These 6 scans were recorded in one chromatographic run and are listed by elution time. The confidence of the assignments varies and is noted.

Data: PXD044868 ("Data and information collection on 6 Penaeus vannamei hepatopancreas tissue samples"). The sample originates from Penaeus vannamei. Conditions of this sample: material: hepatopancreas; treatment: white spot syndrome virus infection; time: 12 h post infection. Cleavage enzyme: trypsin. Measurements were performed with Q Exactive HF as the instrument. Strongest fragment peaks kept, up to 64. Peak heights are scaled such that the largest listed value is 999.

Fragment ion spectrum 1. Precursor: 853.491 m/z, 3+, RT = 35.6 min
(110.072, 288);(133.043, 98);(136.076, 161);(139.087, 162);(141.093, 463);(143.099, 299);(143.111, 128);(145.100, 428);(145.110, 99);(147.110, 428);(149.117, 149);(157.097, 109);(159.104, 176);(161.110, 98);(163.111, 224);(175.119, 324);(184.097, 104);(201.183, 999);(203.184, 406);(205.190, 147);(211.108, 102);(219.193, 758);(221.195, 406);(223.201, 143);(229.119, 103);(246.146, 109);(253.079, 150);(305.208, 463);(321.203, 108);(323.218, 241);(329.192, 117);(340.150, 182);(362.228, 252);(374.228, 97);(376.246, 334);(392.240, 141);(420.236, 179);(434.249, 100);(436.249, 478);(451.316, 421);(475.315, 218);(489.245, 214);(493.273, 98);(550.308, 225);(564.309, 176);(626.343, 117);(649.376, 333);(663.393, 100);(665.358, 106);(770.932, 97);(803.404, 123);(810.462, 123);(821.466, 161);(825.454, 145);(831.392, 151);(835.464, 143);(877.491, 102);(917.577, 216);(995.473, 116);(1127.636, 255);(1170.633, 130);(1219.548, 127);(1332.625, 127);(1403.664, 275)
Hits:
1) (itraq8)-MAETEEIK(itraq8)TPLQQK(itraq8) (0.35)
Assignments: 436.249 is b1, 451.316 is y1, 917.577 is y5, 821.466 is b9(2+), 995.473 is b6, 770.932 is b8(2+)

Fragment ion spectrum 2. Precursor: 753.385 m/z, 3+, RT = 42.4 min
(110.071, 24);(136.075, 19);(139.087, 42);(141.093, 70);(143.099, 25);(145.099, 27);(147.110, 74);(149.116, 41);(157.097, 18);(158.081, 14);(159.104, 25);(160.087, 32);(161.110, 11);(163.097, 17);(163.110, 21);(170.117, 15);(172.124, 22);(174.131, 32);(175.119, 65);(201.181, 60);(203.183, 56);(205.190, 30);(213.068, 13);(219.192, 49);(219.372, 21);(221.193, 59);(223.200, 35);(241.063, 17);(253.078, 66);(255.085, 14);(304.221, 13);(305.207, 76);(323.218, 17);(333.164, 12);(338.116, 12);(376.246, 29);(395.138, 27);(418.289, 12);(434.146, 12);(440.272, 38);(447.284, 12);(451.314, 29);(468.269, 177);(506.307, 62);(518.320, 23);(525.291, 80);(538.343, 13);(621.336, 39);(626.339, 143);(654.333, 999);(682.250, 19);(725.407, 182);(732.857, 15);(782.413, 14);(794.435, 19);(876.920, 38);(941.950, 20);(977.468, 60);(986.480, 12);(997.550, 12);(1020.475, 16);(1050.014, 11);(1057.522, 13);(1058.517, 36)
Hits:
1) (itraq8)-AAAFEVSREEQDDFALR (0.75)
Assignments: 175.119 is y1, 506.307 is y4, 977.468 is b15-NH3(2+), 621.336 is y5, 876.920 is b13(2+), 376.246 is b1, 518.320 is b3, 941.950 is y16(2+), 794.435 is b5, 732.857 is y12(2+), 447.284 is b2

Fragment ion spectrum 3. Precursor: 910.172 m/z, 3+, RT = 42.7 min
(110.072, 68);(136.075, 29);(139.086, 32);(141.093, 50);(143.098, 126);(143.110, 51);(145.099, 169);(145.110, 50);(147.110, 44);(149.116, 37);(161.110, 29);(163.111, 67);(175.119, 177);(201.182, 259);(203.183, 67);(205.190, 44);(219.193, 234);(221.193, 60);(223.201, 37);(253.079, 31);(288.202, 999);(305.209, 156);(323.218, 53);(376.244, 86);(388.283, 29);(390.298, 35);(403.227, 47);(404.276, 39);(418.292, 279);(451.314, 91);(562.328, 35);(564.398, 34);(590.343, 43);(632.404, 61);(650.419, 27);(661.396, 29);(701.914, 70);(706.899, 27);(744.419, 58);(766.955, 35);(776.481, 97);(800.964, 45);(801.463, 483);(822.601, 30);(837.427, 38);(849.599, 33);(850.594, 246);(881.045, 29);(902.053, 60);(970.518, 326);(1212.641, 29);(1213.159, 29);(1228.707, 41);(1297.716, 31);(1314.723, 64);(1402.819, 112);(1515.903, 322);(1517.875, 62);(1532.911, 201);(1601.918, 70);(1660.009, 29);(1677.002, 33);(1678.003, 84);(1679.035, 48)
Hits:
1) (itraq8)-AWVGDDAMEIQK(itraq8)PDIK(itraq8) (0.60)
Assignments: 305.209 is cleaved tag, 776.481 is y4, 451.314 is y1, 376.244 is b1, 562.328 is b2, 564.398 is y2, 661.396 is b3

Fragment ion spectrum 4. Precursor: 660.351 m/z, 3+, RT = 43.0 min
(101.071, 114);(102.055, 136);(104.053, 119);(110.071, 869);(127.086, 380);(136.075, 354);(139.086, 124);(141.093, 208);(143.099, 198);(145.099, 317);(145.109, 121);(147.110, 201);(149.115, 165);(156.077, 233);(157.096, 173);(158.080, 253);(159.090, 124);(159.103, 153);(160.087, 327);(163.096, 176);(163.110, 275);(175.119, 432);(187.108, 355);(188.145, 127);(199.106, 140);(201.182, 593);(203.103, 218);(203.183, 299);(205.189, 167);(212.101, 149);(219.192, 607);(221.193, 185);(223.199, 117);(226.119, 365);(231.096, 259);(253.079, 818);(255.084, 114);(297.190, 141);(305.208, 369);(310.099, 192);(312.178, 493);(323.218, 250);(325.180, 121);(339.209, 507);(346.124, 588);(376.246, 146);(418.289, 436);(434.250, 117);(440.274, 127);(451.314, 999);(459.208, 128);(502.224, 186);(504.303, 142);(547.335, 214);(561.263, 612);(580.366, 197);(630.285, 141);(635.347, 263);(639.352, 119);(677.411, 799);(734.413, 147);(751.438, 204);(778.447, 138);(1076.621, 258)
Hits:
1) TEDLPQFEQLTPEK(itraq8) (0.99)
Monoisotopic mass: 1978.0202 Da | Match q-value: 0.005
Assignments: 451.314 is y1, 677.411 is y3, 346.124 is b3, 339.209 is y3(2+), 231.096 is b2, 203.103 is a2, 580.366 is y2, 502.224 is PQFE internal, 630.285 is PQFEQ internal, 778.447 is y4, 102.055 is immonium E, 459.208 is b4, 639.352 is y8-H2O(2+), 101.071 is immonium Q

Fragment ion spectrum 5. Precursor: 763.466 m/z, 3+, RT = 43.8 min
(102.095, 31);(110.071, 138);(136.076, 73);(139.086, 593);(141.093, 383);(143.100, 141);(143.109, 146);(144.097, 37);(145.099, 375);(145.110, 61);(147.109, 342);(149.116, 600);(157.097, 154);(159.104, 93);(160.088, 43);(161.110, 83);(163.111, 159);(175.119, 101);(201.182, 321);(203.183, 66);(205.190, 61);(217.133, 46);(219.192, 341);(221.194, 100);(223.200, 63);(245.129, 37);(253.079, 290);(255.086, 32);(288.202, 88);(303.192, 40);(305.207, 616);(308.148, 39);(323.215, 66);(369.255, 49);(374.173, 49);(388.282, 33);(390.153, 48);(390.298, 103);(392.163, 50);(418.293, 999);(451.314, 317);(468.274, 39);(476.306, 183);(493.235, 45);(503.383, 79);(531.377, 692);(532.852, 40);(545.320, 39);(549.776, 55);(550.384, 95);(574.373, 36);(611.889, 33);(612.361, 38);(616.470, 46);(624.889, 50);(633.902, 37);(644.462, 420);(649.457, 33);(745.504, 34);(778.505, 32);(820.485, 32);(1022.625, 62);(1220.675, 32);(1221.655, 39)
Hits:
1) (itraq8)-K(itraq8)VDLTTPFEVVK(itraq8) (0.80)
Assignments: 451.314 is y1, 476.306 is b3(2+), 550.384 is y2, 1022.625 is y6, 624.889 is b6-H2O(2+), 369.255 is b1(2+), 532.852 is b4(2+), 633.902 is b6(2+), 574.373 is b5-H2O(2+), 649.457 is y3, 820.485 is b9(2+), 778.505 is y4

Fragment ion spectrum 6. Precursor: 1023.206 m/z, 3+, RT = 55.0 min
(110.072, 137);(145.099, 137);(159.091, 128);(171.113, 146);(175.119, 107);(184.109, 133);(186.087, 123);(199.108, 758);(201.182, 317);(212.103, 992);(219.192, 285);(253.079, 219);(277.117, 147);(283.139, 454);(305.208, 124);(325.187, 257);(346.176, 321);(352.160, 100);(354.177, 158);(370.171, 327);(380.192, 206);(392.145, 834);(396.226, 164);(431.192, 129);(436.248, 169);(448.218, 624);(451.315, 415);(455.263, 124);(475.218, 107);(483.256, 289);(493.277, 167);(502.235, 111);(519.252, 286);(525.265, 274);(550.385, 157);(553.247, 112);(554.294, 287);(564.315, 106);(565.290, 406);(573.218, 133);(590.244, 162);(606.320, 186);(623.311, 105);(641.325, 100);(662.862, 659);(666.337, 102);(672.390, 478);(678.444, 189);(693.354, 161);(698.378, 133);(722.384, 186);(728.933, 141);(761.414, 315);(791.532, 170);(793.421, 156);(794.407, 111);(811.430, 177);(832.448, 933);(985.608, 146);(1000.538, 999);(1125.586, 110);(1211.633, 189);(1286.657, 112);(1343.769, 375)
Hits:
1) (itraq8)-MEPVAPAPNLAEVSVPGSQIASVAPNAF (0.90)
Monoisotopic mass: 3066.6003 Da | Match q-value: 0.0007
Assignments: 1000.538 is b7, 832.448 is b5, 448.218 is y4, 283.139 is APN internal, 565.290 is b2, 370.171 is PGSQ internal, 761.414 is b4, 483.256 is PGSQI internal, 554.294 is PGSQIA internal, 519.252 is y5, 525.265 is PNLAE internal, 325.187 is PNL internal, 380.192 is PAPN internal, 1211.633 is b9, 436.248 is b1, 493.277 is PAPNL internal, 354.177 is APNA internal, 431.192 is y4-NH3